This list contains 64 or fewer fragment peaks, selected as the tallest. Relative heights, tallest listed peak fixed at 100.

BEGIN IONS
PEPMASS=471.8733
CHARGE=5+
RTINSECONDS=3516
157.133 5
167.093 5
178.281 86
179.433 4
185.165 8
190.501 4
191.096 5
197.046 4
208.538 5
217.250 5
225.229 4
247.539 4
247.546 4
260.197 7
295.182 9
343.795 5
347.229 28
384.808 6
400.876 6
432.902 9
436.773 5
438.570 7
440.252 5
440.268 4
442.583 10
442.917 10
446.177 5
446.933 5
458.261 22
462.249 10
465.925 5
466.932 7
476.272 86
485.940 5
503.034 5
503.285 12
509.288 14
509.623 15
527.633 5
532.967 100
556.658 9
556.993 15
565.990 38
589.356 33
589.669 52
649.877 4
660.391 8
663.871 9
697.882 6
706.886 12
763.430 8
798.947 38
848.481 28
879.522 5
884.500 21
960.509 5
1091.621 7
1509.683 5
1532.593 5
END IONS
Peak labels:
185.17 a2
260.20 y2
295.18 y5^2
347.23 y3
442.58 b11^3
442.92 b11^3 iso1
458.26 y4-H2O
476.27 y4
509.29 b13^3
509.62 b13^3 iso1
532.97 b14^3
565.99 b15^3
589.36 y5
589.67 b16^3
660.39 y6
697.88 b12-H2O^2
706.89 b12^2
763.43 b13^2
798.95 b14^2
848.48 b15^2
1091.62 b9
Peptide candidates: {"VLHLTREEIPHSIAVAIESIK": "99%"}
Matched intensity: 63%
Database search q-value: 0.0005
Protein match: GTPase Era (era, P42182)
Measured neutral mass: 2354.330 Da
Residues whose order the peaks leave open: V1-I9, P10-H11, I20-K21

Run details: The analysed material came from Bacillus subtilis subsp. subtilis str. 168. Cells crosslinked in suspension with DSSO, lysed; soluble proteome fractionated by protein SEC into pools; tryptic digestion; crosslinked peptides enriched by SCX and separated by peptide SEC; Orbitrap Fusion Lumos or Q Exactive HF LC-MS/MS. Sample conditions: strain: 168; material: cells, soluble proteome; treatment: in-cell crosslinking with DSSO; extract: crosslinked peptides enriched by cation exchange and size exclusion chromatography. The digestion used trypsin. MS/MS acquired on Orbitrap Fusion Lumos.